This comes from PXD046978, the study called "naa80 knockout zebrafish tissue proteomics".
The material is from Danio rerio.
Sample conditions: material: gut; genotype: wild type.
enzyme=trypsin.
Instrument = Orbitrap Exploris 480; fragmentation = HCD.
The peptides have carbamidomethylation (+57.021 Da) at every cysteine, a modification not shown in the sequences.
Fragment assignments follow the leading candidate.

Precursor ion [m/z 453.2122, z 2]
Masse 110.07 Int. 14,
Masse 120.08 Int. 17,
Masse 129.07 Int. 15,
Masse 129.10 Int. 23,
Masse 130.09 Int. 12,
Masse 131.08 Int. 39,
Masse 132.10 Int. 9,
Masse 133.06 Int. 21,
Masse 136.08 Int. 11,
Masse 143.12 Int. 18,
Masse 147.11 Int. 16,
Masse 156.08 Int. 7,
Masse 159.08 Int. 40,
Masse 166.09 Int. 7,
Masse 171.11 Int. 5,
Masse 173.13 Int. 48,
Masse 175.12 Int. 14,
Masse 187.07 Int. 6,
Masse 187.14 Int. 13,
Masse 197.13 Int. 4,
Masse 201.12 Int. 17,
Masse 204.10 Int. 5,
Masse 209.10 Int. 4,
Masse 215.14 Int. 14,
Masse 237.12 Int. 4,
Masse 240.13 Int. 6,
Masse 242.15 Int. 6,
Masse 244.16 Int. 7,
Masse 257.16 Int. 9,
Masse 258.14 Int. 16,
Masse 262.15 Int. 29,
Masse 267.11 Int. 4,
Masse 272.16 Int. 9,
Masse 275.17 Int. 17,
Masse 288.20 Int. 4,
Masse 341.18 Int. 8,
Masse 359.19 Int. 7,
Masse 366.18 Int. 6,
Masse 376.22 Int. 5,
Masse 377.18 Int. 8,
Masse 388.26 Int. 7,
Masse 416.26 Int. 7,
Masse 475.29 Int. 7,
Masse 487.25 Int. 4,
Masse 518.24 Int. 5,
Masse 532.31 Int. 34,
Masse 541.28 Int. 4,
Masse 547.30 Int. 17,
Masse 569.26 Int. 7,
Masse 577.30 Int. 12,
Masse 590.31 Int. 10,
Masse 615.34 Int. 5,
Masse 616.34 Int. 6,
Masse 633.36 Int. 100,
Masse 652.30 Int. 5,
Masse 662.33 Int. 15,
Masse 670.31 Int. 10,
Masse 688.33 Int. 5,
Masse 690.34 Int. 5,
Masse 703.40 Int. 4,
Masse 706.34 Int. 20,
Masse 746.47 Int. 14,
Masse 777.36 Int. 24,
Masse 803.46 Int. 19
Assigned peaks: y_1 +R (175.12) | y_2 +I (288.20) | y_3 +Q (416.26) | y_4 +M (547.30) | y_5 +D (662.33) | y_6 +D (777.36) | b_2 +GA (129.07)
Call: GADDMQIR (confidence 0.90)
Chemical formula: C35H60N12O14S | Mass error: +2.8 ppm | Explained intensity: 11% | Bond coverage: 6 of 7 | Measured neutral mass: 904.410 Da | Peptide ends: one end was not made by the enzyme